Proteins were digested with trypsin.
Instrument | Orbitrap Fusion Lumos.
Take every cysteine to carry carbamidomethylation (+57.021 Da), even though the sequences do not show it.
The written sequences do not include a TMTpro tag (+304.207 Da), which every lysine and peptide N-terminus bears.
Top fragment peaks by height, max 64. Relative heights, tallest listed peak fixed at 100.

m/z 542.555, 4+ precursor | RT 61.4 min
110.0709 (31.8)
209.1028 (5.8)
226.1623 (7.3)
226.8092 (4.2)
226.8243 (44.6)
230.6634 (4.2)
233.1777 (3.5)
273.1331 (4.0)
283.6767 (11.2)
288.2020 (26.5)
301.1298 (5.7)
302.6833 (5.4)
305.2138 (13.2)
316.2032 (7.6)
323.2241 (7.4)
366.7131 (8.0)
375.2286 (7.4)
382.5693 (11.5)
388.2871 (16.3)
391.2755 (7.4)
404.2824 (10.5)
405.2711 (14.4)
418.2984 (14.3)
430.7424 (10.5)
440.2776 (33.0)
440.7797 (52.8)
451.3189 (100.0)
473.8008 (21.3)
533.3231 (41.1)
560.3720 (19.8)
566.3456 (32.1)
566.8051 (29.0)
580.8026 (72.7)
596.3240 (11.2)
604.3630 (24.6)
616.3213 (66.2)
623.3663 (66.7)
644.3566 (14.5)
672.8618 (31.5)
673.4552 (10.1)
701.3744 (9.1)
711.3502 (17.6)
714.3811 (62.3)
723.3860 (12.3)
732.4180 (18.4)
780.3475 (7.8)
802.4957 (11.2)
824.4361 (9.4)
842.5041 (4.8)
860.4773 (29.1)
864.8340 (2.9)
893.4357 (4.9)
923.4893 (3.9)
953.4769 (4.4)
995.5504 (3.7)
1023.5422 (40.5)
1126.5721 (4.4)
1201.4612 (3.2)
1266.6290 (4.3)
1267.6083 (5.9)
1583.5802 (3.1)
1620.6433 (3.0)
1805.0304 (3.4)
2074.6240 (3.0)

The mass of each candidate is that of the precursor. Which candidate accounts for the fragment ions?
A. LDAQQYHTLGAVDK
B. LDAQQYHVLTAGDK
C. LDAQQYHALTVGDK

Option C.

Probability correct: 0.99
Identified fragments: 110.0709 [Imm-H], 209.1028 [int(HA)], 226.1623 [y1 2+], 273.1331 [int(YH-CO)], 283.6767 [y2 2+], 301.1298 [int(YH)], 305.2138 [intact tag], 418.2984 [b1], 451.3189 [y1], 533.3231 [b2], 566.3456 [y2], 580.8026 [b7 2+], 604.3630 [b3], 616.3213 [b8 2+], 623.3663 [y3], 672.8618 [b9 2+], 714.3811 [b10-H2O 2+], 723.3860 [b10 2+], 732.4180 [b4], 860.4773 [b5], 995.5504 [a6], 1023.5422 [b6]